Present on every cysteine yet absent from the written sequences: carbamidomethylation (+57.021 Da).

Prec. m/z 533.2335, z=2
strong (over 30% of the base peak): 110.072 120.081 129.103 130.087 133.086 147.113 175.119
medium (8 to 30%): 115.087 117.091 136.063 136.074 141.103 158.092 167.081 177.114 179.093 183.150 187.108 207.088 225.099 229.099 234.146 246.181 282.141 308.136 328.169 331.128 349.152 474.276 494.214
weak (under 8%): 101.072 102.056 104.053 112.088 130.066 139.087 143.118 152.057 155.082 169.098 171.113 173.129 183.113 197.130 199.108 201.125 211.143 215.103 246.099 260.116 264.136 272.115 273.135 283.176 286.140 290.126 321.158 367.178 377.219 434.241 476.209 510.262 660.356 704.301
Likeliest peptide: HST(ph)WPMVK
Probability correct: 0.70
Other contenders: HS(ph)TWPMVK, probability 0.30
Protein: Involucrin repeat protein (NCU02793, V5IRA6) | Position in protein: 4163-4170 | Precursor neutral mass: 1064.452 Da
Assignments for the first candidate:
110.072 → Imm-H
129.103 → y1-H2O
130.087 → y1-NH3
147.113 → y1
225.099 → b2
207.088 → b2-H2O
494.214 → b4-H3PO4
474.276 → y4
246.181 → y2
328.169 → PMV internal
308.136 → b3-H3PO4
377.219 → y3
660.356 → y5
104.053 → Imm-M

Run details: The sample originates from Neurospora crassa. Recorded for this sample: strain: FGSC 2489; genotype: wild type; medium: Vogel's salts, pre-grown on 2% sucrose; treatment: D-glucose; dose: 2 mM; time: 2 minute; extract: IMAC phosphopeptide enrichment. The proteins had been digested by trypsin. Data were collected on Q Exactive.